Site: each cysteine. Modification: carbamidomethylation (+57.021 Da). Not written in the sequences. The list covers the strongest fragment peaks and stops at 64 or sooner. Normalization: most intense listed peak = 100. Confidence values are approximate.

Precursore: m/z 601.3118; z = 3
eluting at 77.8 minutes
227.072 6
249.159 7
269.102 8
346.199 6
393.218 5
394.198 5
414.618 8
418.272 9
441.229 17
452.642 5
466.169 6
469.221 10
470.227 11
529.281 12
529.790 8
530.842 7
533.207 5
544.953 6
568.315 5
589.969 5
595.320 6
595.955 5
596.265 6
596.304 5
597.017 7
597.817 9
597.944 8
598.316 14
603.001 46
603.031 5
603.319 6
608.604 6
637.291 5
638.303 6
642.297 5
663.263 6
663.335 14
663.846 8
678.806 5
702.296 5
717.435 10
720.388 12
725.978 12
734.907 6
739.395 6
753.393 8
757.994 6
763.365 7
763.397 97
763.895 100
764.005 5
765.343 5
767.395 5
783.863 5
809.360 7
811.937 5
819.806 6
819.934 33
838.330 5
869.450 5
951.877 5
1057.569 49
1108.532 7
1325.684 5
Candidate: YLSIMHPQDWLLGTK
Confidence in the match: near certain
PTMs: none
Bond coverage: 7 of 14
Observed mass: 1800.914 Da
Marked peaks: 763.895 = y13^2+ isotope; 763.397 = y13^2+; 1057.569 = y9; 819.934 = y14^2+; 663.335 = y11^2+; 529.281 = y9^2+; 469.221 = SIMH internal; 717.435 = y6; 418.272 = y4; 597.817 = y10^2+; 753.393 = PQDWLL internal; 249.159 = a2; 595.320 = p-18^3+; 1325.684 = y11

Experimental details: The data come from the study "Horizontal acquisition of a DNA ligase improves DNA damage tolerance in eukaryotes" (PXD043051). Taxonomy: Adineta vaga. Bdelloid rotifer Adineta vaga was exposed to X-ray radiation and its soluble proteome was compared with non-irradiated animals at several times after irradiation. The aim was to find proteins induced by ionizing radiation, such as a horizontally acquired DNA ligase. Experimental condition: material: whole animal soluble protein extract. The digesting enzyme was trypsin. Tandem mass spectra were obtained on timsTOF Pro.